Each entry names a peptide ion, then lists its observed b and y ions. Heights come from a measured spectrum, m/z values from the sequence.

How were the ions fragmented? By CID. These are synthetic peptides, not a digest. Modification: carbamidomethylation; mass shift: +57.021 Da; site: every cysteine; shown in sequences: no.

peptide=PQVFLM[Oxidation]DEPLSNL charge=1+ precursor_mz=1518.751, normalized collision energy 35
(446.261,1) "y4"
(472.255,4) "b4"
(543.314,16) "y5"
(585.340,8) "b5"
(672.356,5) "y6"
(732.375,23) "b6"
(787.383,1) "y7"
(847.402,54) "b7"
(934.419,10) "y8"
(976.444,100) "b8"
(1047.503,12) "y9"
(1073.497,5) "b9"
(1186.581,45) "b10"
(1194.571,12) "y10"
(1273.613,34) "b11"
(1293.640,8) "y11"
(1387.656,61) "b12"
(1421.698,1) "y12"

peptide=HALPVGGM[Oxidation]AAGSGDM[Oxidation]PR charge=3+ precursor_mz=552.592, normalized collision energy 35
(175.119,2) "y1"
(209.103,1) "b2"
(210.107,1) "y3^2"
(210.124,1) "b4^2"
(272.172,20) "y2"
(288.169,1) "b6^2"
(296.131,1) "y5^2"
(316.679,3) "b7^2"
(322.187,4) "b3"
(339.647,4) "y6^2"
(368.158,5) "y7^2"
(390.197,29) "b8^2"
(403.677,8) "y8^2"
(419.207,7) "y3"
(419.240,7) "b4"
(425.716,83) "b9^2"
(439.195,9) "y9^2"
(461.234,100) "b10^2"
(489.745,43) "b11^2"
(512.713,4) "y10^2"
(518.309,10) "b5"
(533.261,54) "b12^2"
(534.234,71) "y4"
(541.224,15) "y11^2"
(561.772,6) "b13^2"
(575.330,2) "b6"
(591.255,35) "y5"
(619.269,7) "y13^2"
(619.285,7) "b14^2"
(632.352,10) "b7"
(667.795,4) "y14^2"
(678.288,21) "y6"
(692.803,55) "b15^2"
(724.337,1) "y15^2"
(735.309,68) "y7"
(741.329,3) "b16^2"
(759.856,2) "y16^2"
(779.387,11) "b8"
(806.346,12) "y8"
(850.424,10) "b9"
(877.383,5) "y9"
(921.461,5) "b10"
(978.483,1) "b11"
(1122.536,1) "b13"

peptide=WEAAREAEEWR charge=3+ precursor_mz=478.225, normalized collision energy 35
(175.119,1) "y1"
(307.656,1) "b5^2"
(310.145,1) "y4^2"
(316.129,9) "b2"
(345.664,1) "y5^2"
(361.198,5) "y2"
(372.177,1) "b6^2"
(387.166,1) "b3"
(407.696,1) "b7^2"
(410.185,1) "y6^2"
(458.203,1) "b4"
(472.217,100) "b8^2"
(488.236,1) "y7^2"
(490.241,2) "y3"
(523.754,6) "y8^2"
(536.738,3) "b9^2"
(559.273,56) "y9^2"
(619.283,3) "y4"
(623.794,21) "y10^2"
(690.321,2) "y5"
(743.347,1) "b6"
(814.384,1) "b7"
(819.363,1) "y6"
(943.427,1) "b8"
(1072.469,1) "b9"

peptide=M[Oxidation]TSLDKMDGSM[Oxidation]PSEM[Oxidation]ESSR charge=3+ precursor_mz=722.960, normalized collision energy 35
(239.616,1) "y4^2"
(249.090,6) "b2"
(262.151,1) "y2"
(313.134,1) "y5^2"
(336.122,1) "b3"
(349.183,3) "y3"
(377.655,1) "y6^2"
(412.188,1) "b7^2"
(421.171,1) "y7^2"
(449.206,2) "b4"
(469.698,62) "y8^2"
(469.702,62) "b8^2"
(478.226,3) "y4"
(498.212,1) "b9^2"
(541.728,3) "b10^2"
(543.216,15) "y9^2"
(564.233,3) "b5"
(586.732,3) "y10^2"
(615.242,30) "y11^2"
(615.246,30) "b11^2"
(625.261,8) "y5"
(663.772,3) "b12^2"
(672.756,5) "y12^2"
(692.328,8) "b6"
(738.276,3) "y13^2"
(754.304,10) "y6"
(802.323,4) "y14^2"
(823.369,3) "b7"
(841.336,6) "y7"
(859.837,14) "y15^2"
(909.849,2) "b16^2"
(938.388,100) "y8"
(938.396,100) "b8"
(953.365,2) "b17^2"
(959.895,39) "y17^2"
(995.417,3) "b9"
(996.881,2) "b18^2"
(1010.419,4) "y18^2"
(1082.449,7) "b10"
(1085.424,2) "y9"
(1172.456,1) "y10"
(1229.477,18) "y11"
(1229.485,18) "b11"
(1344.504,1) "y12"
(1475.545,1) "y13"

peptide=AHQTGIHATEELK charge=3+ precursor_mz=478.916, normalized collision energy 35
(147.113,4) "y1"
(169.085,1) "b3^2"
(195.123,1) "y3^2"
(209.103,40) "b2"
(248.119,1) "b5^2"
(260.197,48) "y2"
(304.661,1) "b6^2"
(310.169,1) "y5^2"
(337.162,10) "b3"
(373.191,18) "b7^2"
(389.239,3) "y3"
(408.709,7) "b8^2"
(414.217,23) "y7^2"
(438.210,2) "b4"
(459.233,6) "b9^2"
(470.759,1) "y8^2"
(495.231,2) "b5"
(499.269,4) "y9^2"
(518.282,3) "y4"
(523.754,11) "b10^2"
(549.793,21) "y10^2"
(588.276,100) "b11^2"
(608.315,17) "b6"
(613.822,46) "y11^2"
(619.330,15) "y5"
(644.818,12) "b12^2"
(682.352,3) "y12^2"
(690.367,28) "y6"
(745.374,2) "b7"
(816.411,2) "b8"
(827.426,6) "y7"
(917.459,1) "b9"
(940.510,1) "y8"
(997.531,1) "y9"
(1046.501,1) "b10"
(1098.579,1) "y10"
(1175.544,1) "b11"

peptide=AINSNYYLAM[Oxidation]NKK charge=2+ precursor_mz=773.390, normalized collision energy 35
(275.208,3) "y2"
(299.171,8) "b3"
(386.203,5) "b4"
(389.251,13) "y3"
(442.239,2) "y7^2"
(500.246,5) "b5"
(536.286,24) "y4"
(580.792,7) "y9^2"
(607.323,60) "y5"
(624.308,23) "y10^2"
(663.310,22) "b6"
(681.330,100) "y11^2"
(700.337,8) "b12^2"
(720.407,48) "y6"
(826.373,8) "b7"
(883.471,71) "y7"
(939.457,8) "b8"
(1010.494,8) "b9"
(1046.534,47) "y8"
(1157.530,4) "b10"
(1160.577,15) "y9"
(1247.609,21) "y10"
(1271.573,3) "b11"
(1361.652,12) "y11"
(1399.667,2) "b12"

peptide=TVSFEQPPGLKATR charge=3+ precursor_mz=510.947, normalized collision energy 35
(174.106,1) "y3^2"
(175.119,1) "y1"
(201.123,7) "b2"
(238.153,1) "y4^2"
(276.167,1) "y2"
(288.155,1) "b3"
(323.206,1) "y6^2"
(347.204,1) "y3"
(371.732,1) "y7^2"
(420.259,5) "y8^2"
(435.224,1) "b4"
(475.299,2) "y4"
(484.288,3) "y9^2"
(548.809,3) "y10^2"
(564.266,1) "b5"
(622.343,6) "y11^2"
(645.404,1) "y6"
(665.859,100) "y12^2"
(678.862,1) "b13^2"
(692.325,1) "b6"
(715.394,1) "y13^2"
(742.457,1) "y7"
(789.378,1) "b7"
(839.510,1) "y8"
(886.430,1) "b8"
(943.452,1) "b9"
(967.568,1) "y9"

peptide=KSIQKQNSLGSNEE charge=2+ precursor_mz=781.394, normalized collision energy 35
(277.103,4) "y2"
(329.218,9) "b3"
(391.146,10) "y3"
(414.240,1) "b7^2"
(457.277,12) "b4"
(478.178,7) "y4"
(514.298,3) "b9^2"
(535.199,26) "y5"
(542.809,3) "b10^2"
(553.260,5) "y10^2"
(585.372,37) "b5"
(586.325,22) "b11^2"
(617.289,10) "y11^2"
(643.347,55) "b12^2"
(648.284,25) "y6"
(673.831,9) "y12^2"
(707.868,100) "b13^2"
(713.430,17) "b6"
(717.347,28) "y13^2"
(735.316,20) "y7"
(827.473,30) "b7"
(849.358,14) "y8"
(914.505,23) "b8"
(977.417,16) "y9"
(1027.589,98) "b9"
(1084.611,26) "b10"
(1105.512,37) "y10"
(1171.643,21) "b11"
(1233.571,13) "y11"
(1285.686,4) "b12"
(1346.655,9) "y12"
(1414.729,1) "b13"
(1433.687,22) "y13"

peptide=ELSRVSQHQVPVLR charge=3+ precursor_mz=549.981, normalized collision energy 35
(175.119,3) "y1"
(194.139,1) "y3^2"
(242.666,5) "y4^2"
(243.134,5) "b2"
(288.203,2) "y2"
(292.200,2) "y5^2"
(293.171,1) "b5^2"
(330.166,1) "b3"
(356.229,1) "y6^2"
(387.271,2) "y3"
(400.717,1) "b7^2"
(424.759,18) "y7^2"
(469.246,23) "b8^2"
(484.324,83) "y4"
(486.267,4) "b4"
(488.788,3) "y8^2"
(532.304,20) "y9^2"
(533.275,100) "b9^2"
(581.838,1) "y10^2"
(582.810,38) "b10^2"
(583.393,65) "y5"
(585.336,3) "b5"
(631.336,1) "b11^2"
(659.889,6) "y11^2"
(672.367,6) "b6"
(680.870,4) "b12^2"
(703.405,16) "y12^2"
(711.451,34) "y6"
(737.412,5) "b13^2"
(759.947,4) "y13^2"
(800.426,19) "b7"
(848.510,4) "y7"
(937.485,9) "b8"
(976.569,1) "y8"
(1063.601,1) "y9"
(1065.544,1) "b9"
(1164.612,1) "b10"

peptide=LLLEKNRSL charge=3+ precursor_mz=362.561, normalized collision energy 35
(132.102,1) "y1"
(219.134,1) "y2"
(227.175,10) "b2"
(245.143,1) "y4^2"
(299.202,1) "b5^2"
(309.190,1) "y5^2"
(340.259,1) "b3"
(356.224,1) "b6^2"
(373.711,2) "y6^2"
(375.235,1) "y3"
(430.253,100) "y7^2"
(434.274,1) "b7^2"
(469.302,1) "b4"
(477.790,1) "b8^2"
(486.795,20) "y8^2"
(489.278,1) "y4"
(597.397,1) "b5"
(617.373,1) "y5"
(746.416,1) "y6"
(859.500,1) "y7"

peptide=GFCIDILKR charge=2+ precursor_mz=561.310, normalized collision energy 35
(175.119,9) "y1"
(205.097,7) "b2"
(265.195,1) "y4^2"
(303.214,13) "y2"
(322.708,1) "y5^2"
(365.128,41) "b3"
(379.250,1) "y6^2"
(416.298,21) "y3"
(459.266,100) "y7^2"
(474.255,2) "b8^2"
(478.212,4) "b4"
(529.382,44) "y4"
(532.800,14) "y8^2"
(593.239,9) "b5"
(644.409,82) "y5"
(706.323,9) "b6"
(757.493,75) "y6"
(819.407,9) "b7"
(917.524,41) "y7"
(947.502,1) "b8"

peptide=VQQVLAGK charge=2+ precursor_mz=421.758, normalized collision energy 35
(147.113,1) "y1"
(194.631,1) "y4^2"
(204.134,6) "y2"
(228.134,36) "b2"
(244.166,1) "y5^2"
(275.171,11) "y3"
(308.195,1) "y6^2"
(356.193,7) "b3"
(372.224,14) "y7^2"
(388.255,8) "y4"
(455.261,4) "b4"
(487.324,14) "y5"
(568.345,5) "b5"
(615.382,100) "y6"
(639.382,5) "b6"
(696.404,1) "b7"
(743.441,4) "y7"

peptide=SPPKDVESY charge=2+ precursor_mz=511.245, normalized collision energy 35
(182.081,21) "y1"
(185.092,20) "b2"
(263.137,1) "b5^2"
(269.113,40) "y2"
(282.145,2) "b3"
(377.193,2) "b7^2"
(398.156,4) "y3"
(410.240,5) "b4"
(419.203,40) "y7^2"
(420.709,18) "b8^2"
(467.729,24) "y8^2"
(497.224,2) "y4"
(525.267,3) "b5"
(612.251,2) "y5"
(624.335,11) "b6"
(740.346,5) "y6"
(753.378,59) "b7"
(837.399,100) "y7"
(840.410,37) "b8"
(934.452,1) "y8"